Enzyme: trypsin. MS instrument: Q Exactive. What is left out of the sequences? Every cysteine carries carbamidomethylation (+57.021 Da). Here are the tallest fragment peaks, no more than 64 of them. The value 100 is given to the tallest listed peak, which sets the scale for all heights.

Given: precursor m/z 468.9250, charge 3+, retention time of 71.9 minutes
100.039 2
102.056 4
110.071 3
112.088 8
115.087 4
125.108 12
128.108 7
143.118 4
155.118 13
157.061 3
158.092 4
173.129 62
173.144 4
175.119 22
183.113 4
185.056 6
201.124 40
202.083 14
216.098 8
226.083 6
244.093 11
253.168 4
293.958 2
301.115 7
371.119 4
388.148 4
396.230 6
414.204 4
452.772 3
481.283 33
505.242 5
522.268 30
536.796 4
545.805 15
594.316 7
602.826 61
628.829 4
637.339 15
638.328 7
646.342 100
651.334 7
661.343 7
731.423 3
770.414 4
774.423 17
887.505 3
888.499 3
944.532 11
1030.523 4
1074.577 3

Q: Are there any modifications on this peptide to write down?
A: No modifications to list.

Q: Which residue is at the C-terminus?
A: It is arginine (R).

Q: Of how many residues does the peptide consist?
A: Number of residues: 12.

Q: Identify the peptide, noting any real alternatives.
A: LSNEGILRPYSR, probability 0.99

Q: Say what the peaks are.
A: imm. E = 102.056, imm. R-NH3 = 112.088, y1-NH3 = 158.092, a2 = 173.129, y1 = 175.119, b2-H2O = 183.113, b2 = 201.124, int. SN = 202.083, int. NE-CO = 216.098, int. NE-H2O = 226.083, int. NE = 244.093, int. NEG = 301.115, int. SNEG = 388.148, y6++ = 396.230, y7++ = 452.772, y8++ = 481.283, y4-NH3 = 505.242, y4 = 522.268, y9-H2O++ = 536.796, y9++ = 545.805, y10-NH3++ = 594.316, y10++ = 602.826, y11-H2O++ = 637.339, y11++ = 646.342, y5-NH3 = 661.343, y6-NH3 = 774.423, y7-NH3 = 887.505, y8-NH3 = 944.532